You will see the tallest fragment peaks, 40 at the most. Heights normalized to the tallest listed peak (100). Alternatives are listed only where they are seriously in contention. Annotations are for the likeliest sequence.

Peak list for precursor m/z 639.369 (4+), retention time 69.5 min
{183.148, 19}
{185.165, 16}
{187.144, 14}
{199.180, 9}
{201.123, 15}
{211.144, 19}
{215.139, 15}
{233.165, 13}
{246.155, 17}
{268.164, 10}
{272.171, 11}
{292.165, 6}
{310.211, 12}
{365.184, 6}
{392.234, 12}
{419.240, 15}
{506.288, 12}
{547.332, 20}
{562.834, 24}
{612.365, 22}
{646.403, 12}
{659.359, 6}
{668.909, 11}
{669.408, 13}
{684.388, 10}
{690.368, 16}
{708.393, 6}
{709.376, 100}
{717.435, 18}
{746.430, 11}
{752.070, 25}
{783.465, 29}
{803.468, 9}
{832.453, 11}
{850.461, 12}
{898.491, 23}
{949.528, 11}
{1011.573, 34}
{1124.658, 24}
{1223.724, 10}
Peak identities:
* 272.17 = y2
* 419.24 = y3
* 547.33 = y4
* 646.40 = y5
* 783.47 = y6
* 392.23 = y6(2+)
* 898.49 = y7
* 1011.57 = y8
* 1124.66 = y9
* 562.83 = y9(2+)
* 1223.72 = y10
* 612.37 = y10(2+)
* 668.91 = y11(2+)
* 717.44 = y12(2+)
* 215.14 = b2
* 850.46 = b8
* 949.53 = b9
* 832.45 = b8-18
* 187.14 = a2
* 183.15 = internal PL-28
* 201.12 = internal TV
* 211.14 = internal PL
* 268.16 = internal GPL
* 292.17 = internal YK
* 310.21 = internal PLV
* 669.41 = y11(2+)+i
Possible sequences:
1) LTYKTVSGVNGPLVILDHVKFPR at M+1 [0.75]
2) LTYKTVSGVN(deam)GPLVILDHVKFPR [0.10]
Species: Homo sapiens; Observed mass: 2553.447 Da (M+1 peak)

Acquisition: Sampled organism(s): Homo sapiens. Experimental condition: clinical group: rheumatoid arthritis; material: CD14+ monocytes; method: LC-MS/MS Q Exactive. Enzymatic digestion was performed using trypsin. The data were collected using HCD fragmentation.